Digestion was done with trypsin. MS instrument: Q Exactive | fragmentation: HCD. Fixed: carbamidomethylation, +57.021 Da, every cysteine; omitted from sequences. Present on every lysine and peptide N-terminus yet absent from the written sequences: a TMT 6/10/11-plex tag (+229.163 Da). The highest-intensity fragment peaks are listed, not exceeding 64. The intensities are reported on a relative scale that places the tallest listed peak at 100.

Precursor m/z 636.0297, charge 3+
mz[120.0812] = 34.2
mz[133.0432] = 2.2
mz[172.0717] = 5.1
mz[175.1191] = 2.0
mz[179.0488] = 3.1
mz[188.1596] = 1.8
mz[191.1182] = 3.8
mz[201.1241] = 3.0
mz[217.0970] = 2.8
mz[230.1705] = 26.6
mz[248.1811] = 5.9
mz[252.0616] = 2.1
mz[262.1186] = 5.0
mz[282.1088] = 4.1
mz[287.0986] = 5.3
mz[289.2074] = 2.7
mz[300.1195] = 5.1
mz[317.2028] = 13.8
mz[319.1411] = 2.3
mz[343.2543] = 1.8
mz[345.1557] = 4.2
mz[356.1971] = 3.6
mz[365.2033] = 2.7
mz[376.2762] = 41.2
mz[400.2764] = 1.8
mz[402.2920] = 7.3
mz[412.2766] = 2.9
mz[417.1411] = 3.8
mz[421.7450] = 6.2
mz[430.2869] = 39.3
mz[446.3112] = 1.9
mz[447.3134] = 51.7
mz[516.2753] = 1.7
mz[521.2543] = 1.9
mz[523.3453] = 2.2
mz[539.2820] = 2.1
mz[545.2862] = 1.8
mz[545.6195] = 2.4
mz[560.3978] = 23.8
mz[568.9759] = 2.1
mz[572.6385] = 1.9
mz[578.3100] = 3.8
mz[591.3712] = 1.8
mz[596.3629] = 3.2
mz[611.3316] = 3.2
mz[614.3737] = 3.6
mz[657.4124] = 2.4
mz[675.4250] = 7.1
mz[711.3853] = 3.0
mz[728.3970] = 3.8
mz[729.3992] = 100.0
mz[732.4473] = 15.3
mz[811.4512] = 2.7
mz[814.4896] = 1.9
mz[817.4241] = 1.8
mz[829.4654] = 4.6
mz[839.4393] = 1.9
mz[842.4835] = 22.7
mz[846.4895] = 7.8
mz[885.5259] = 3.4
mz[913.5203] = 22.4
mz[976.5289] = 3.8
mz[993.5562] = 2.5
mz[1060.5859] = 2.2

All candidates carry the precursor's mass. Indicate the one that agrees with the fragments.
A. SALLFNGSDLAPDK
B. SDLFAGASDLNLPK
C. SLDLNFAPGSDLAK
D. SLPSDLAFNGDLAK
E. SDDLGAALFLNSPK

The answer is D, SLPSDLAFNGDLAK. Looking at matched b and y ions, we get 3 for A, 2 for B, 6 for C, 14 for D and 2 for E.

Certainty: 0.99
Peak annotations: [(120.0812, "F immonium"), (172.0717, "NG internal"), (230.1705, "tag ion"), (262.1186, "FN internal"), (282.1088, "PSD-H2O internal"), (287.0986, "NGD internal"), (289.2074, "a1"), (300.1195, "PSD internal"), (317.2028, "b1"), (319.1411, "FNG internal"), (376.2762, "y1"), (402.2920, "a2"), (412.2766, "b2-H2O"), (430.2869, "b2"), (447.3134, "y2"), (560.3978, "y3"), (596.3629, "b4-H2O"), (614.3737, "b4"), (657.4124, "y4-H2O"), (675.4250, "y4"), (711.3853, "b5-H2O"), (729.3992, "b5"), (732.4473, "y5"), (814.4896, "a6"), (829.4654, "y6-NH3"), (842.4835, "b6"), (846.4895, "y6"), (885.5259, "a7"), (913.5203, "b7"), (976.5289, "y7-NH3"), (993.5562, "y7"), (1060.5859, "b8")]